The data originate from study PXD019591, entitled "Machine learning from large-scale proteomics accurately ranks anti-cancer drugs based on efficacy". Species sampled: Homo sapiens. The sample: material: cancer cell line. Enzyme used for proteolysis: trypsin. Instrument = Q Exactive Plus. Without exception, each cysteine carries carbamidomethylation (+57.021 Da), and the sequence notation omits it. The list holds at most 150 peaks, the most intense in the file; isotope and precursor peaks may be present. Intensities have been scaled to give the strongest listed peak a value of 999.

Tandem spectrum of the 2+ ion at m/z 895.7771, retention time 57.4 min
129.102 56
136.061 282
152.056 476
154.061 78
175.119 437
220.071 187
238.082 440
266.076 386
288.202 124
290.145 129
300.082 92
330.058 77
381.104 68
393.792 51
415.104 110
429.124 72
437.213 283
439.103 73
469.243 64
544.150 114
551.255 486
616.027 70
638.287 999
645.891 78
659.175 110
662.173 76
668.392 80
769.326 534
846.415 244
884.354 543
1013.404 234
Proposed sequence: unidentified
Neutral mass: 1789.540 Da